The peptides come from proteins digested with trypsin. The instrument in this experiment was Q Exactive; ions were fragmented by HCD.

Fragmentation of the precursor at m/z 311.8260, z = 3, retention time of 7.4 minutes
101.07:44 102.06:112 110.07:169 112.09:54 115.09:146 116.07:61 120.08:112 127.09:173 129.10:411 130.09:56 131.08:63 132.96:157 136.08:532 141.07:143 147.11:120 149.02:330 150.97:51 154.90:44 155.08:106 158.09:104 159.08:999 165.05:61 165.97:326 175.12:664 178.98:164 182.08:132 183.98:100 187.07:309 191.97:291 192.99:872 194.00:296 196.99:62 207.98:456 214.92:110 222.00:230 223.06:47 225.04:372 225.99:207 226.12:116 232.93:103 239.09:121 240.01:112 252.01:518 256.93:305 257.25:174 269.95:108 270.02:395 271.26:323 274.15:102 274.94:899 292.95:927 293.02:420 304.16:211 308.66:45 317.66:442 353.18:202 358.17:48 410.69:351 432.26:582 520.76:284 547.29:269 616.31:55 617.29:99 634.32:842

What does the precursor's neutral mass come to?
The calculation (m/z − 1.00728) × 3 returns 932.456 Da.

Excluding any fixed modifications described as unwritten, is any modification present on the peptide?
The answer is no.

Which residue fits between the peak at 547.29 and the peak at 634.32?
The observed gap, 87.03, agrees with the residue mass of serine (S), 87.03.

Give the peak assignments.
- y1, 175.12
- y2, 304.16
- y3, 432.26
- y4, 547.29
- y4 2+, 274.15
- y5, 634.32
- y5 2+, 317.66
- y6 2+, 353.18
- y7 2+, 410.69
- y1-NH3, 158.09
- y5-H2O, 616.31
- y5-NH3, 617.29
- y5-H2O 2+, 308.66
- Imm-E, 102.06
- Imm-R-NH3, 112.09

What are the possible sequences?
IDASDKER
Confidence in the match: 0.99

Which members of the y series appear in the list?
y1, y2, y3, y4, y5, y6 and y7.